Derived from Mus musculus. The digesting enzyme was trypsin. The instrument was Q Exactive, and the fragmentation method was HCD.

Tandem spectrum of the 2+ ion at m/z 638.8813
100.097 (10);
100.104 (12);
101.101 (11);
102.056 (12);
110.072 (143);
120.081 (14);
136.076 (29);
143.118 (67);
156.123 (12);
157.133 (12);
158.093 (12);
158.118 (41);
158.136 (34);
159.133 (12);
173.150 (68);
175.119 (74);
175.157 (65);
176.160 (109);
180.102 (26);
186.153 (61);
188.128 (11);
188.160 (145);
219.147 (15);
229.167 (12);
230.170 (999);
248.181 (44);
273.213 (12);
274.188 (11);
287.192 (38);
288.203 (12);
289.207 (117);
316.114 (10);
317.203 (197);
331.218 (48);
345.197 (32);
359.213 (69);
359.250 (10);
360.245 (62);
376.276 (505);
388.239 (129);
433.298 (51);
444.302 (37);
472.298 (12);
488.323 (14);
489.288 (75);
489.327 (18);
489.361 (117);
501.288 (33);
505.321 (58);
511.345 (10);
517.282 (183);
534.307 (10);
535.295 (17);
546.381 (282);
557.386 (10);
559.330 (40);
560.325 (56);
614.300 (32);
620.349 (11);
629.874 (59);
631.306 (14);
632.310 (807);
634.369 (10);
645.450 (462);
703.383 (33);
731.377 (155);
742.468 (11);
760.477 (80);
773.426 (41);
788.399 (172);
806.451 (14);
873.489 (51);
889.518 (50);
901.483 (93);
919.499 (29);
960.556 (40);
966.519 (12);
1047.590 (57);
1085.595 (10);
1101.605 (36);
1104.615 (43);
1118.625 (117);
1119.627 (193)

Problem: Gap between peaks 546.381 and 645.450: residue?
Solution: Difference 99.069, in line with valine (V) (residue mass 99.068).

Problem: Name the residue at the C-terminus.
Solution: Lysine, K.

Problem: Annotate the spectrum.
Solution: y1 +K[TMT6plex] at 376.276, y2 +L at 489.361, y3 +G at 546.381, y4 +V at 645.450, y5 +D at 760.477, y6 +E at 889.518, y7 +A at 960.556, b1 +[TMT6plex]-S at 317.203, b2 +A at 388.239, b3 +E at 517.282, b4 +D at 632.310, b5 +V at 731.377, b6 +G at 788.399, b7 +L at 901.483, y1-NH3 at 359.250, y5-H2O at 742.468, b4-H2O at 614.300, a1 at 289.207, a2 at 360.245, a3 at 489.288, a5 at 703.383, a7 at 873.489, parent-H2O^2 at 629.874, int AED at 316.114, imm(E) at 102.056, whole tag at 230.170

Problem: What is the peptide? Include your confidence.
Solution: [TMT6plex]-SAEDVGLK[TMT6plex] - 99%
Likely also present: [TMT6plex]-EISVDEK[TMT6plex] (2+, m/z 639.37): b2 at 472.298, y2 at 505.321, b3 at 559.330, y3 at 620.349, b5 at 773.426, y5 at 806.451